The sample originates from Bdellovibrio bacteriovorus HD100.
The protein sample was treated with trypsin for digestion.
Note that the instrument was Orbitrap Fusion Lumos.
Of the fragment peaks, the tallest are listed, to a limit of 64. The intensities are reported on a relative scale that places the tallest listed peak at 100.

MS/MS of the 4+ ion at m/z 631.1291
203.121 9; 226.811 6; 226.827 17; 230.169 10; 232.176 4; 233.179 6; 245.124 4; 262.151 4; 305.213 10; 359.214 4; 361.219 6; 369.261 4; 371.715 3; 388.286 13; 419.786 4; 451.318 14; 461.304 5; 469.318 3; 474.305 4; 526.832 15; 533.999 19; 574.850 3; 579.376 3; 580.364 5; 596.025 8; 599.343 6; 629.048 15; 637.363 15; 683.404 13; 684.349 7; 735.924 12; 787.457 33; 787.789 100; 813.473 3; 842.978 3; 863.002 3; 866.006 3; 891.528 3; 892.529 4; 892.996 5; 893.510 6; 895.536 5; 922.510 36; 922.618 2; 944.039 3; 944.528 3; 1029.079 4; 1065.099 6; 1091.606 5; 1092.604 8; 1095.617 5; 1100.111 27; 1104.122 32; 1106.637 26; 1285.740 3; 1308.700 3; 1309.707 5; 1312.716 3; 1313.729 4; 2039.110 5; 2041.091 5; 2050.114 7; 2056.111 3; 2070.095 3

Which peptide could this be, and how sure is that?
[TMTpro]-K[TMTpro]TVDK[TMTpro]DWVYIVSR (prob. 0.99)

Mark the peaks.
922.510: y7; 533.999: b6+++; 526.832: b4++; 637.363: y5; 629.048: b8+++; 683.404: b9+++; 305.213: whole tag; 596.025: b7+++; 361.219: y3; 892.996: y12++; 262.151: y2; 474.305: y4; 369.261: b1++; 245.124: y2-NH3; 419.786: b2++; 469.318: b3++

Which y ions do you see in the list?
y2, y3, y4, y5, y7 and y12.

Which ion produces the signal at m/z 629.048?
The peak at m/z 629.048 belongs to b8+++, i.e. the first 8 residues (KTVDKDWV), charge 3+.

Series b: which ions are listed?
b1, b2, b3, b4, b6, b7, b8 and b9.